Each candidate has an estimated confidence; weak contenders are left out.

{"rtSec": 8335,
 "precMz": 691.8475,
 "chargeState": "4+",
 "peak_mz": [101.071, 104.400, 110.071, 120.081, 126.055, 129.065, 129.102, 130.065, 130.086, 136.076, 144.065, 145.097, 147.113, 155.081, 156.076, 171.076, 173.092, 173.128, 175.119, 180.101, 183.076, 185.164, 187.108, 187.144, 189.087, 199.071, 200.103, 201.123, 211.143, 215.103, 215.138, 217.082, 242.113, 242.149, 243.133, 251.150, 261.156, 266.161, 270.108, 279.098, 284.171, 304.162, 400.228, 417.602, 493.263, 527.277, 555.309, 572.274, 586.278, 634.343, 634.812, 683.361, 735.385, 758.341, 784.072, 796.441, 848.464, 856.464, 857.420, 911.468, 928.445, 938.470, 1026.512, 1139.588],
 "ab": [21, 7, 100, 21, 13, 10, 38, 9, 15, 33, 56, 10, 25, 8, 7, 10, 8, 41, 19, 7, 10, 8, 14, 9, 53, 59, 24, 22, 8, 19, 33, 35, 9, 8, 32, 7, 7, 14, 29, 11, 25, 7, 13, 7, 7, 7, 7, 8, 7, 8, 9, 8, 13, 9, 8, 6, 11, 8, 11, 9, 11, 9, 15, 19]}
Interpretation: DTAQTDVNHAGAGLTLVDHLTHNVHK
Match confidence: very likely
Theoretical neutral mass: 2763.3689 Da
Precursor error: -2.9 ppm
Matched intensity: 44%
Protein's organism: Bordetella bronchiseptica
Marked peaks: y1 +K 147.113 | y2 +H 284.171 | y5 +HNV 634.343 | y6 +T 735.385 | y7 +L 848.464 | y8^2 +H 493.263 | y16^2 856.464 | b2 +DT 217.082 | y1-H2O 129.102 | y1-NH3 130.086 | y2-H2O 266.161 | b2-H2O 199.071 | b3-H2O 270.108 | a2 189.087 | internal-AGA 200.103 | internal-AGL 242.149 | imm Q 101.071 | imm H 110.071

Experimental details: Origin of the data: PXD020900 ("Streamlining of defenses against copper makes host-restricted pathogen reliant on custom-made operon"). Sample origin: Bordetella bronchiseptica. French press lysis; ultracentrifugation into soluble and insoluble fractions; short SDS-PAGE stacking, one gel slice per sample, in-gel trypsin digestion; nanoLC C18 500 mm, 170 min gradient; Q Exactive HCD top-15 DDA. Sample conditions: material: cells; medium: Stainer-Scholte medium. Cleavage enzyme: trypsin. Source instrument: Q Exactive.